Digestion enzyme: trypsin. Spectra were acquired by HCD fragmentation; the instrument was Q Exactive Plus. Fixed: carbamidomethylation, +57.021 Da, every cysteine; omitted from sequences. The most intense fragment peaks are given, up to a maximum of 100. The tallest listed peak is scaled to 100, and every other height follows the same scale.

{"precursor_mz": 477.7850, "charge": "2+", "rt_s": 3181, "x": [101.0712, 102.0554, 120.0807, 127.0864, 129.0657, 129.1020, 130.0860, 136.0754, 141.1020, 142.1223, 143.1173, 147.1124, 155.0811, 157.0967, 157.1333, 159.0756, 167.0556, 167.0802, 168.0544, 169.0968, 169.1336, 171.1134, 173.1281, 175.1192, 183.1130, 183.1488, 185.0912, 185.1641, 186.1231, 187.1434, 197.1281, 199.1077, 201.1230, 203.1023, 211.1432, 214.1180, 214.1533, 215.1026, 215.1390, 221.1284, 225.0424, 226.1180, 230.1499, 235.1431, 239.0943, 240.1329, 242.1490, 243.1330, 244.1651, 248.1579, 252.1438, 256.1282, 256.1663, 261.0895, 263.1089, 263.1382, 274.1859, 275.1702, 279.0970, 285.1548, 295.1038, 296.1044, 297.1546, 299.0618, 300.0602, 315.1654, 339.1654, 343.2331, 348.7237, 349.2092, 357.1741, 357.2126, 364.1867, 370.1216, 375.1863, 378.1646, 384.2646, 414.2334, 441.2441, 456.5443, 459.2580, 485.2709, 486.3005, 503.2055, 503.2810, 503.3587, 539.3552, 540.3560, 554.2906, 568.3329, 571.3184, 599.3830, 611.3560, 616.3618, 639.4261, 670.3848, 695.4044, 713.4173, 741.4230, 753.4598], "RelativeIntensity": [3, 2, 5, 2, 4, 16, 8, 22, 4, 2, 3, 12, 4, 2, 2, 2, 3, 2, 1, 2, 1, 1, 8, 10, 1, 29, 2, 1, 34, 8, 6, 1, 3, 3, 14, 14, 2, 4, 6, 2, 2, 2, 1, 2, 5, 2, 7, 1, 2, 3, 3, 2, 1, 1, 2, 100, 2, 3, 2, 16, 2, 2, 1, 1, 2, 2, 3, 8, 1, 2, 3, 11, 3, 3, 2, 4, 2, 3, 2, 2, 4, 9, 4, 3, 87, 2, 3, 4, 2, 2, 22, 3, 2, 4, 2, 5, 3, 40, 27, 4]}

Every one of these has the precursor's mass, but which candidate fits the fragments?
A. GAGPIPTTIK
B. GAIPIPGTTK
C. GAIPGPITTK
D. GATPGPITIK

Candidate B: GAIPIPGTTK. Number of matched b and y ions: 2 for A, 10 for B, 8 for C and 2 for D.

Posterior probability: 99%
Fragment assignments:
ion	m/z
a2	101.0712
b2	129.0657
y1-H2O	129.1020
y1-NH3	130.0860
y1	147.1124
a3	214.1533
y2-H2O	230.1499
b3	242.1490
y2	248.1579
y5++	252.1438
int PGT	256.1282
y3	349.2092
int PGTT	357.1741
y7++	357.2126
y5-H2O	485.2709
y5	503.2810
y6	616.3618
y7-H2O	695.4044
y7	713.4173